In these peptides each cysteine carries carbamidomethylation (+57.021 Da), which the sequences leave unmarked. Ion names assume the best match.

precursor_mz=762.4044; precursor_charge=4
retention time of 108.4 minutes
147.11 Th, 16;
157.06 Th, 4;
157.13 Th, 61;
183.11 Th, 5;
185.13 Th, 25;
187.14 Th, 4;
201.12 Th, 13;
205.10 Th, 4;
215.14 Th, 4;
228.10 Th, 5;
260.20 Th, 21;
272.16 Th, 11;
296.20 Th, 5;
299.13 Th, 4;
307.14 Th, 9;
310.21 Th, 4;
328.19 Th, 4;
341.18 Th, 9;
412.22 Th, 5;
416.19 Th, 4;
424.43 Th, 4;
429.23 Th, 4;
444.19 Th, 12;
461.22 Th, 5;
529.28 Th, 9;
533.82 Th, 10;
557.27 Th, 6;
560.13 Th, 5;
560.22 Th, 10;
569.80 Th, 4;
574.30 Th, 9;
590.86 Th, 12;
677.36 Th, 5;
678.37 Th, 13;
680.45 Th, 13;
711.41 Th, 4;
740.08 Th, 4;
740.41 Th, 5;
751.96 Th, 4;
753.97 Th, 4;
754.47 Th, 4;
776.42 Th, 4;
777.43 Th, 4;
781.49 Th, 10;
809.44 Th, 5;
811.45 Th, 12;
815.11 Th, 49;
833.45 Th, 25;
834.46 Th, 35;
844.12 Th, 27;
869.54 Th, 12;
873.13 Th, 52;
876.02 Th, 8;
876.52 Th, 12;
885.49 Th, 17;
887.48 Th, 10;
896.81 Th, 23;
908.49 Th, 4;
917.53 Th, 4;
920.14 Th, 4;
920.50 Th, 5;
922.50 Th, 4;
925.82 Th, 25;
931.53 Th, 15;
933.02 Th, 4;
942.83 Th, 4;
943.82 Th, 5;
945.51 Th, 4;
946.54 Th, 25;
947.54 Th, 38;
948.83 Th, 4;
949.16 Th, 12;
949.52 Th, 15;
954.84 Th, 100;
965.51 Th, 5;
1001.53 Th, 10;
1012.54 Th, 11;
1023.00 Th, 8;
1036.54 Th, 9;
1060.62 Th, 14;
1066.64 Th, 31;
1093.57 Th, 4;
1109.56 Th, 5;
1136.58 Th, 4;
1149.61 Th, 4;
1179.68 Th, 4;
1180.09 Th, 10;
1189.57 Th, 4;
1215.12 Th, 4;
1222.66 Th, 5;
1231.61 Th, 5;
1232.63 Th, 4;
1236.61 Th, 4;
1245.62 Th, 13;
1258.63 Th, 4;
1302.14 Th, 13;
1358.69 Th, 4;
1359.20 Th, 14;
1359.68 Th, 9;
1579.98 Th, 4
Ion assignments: 147.11 y(1); 260.20 y(2); 187.14 y(3)++; 931.53 y(16)++; 815.11 y(22)+++; 844.12 y(23)+++; 873.13 y(24)+++; 896.81 y(25)+++; 925.82 y(26)+++; 954.84 y(27)+++; 185.13 b(2); 272.16 b(3); 341.18 b(4)-H2O; 412.22 b(5)-H2O; 157.13 a(2)
Candidate: AISSASSPQSPGDALRRVFECISSGIILK [90%]
Calculated mass: 3045.5917 Da
Precursor error: -1.1 ppm
Share of listed intensity explained: 39%
From protein: Zinc finger RNA-binding protein (ZFR, Q96KR1)
Protein positions: 954-982
Species: Homo sapiens
Precursor neutral mass: 3045.588 Da

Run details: Species: Homo sapiens. The sample: strain: NB4; material: cells; medium: RPMI-1640; method: label-free nanoLC-MS/MS, Q Exactive, Top10 HCD. Digestion was done with trypsin. Fragmentation technique: HCD.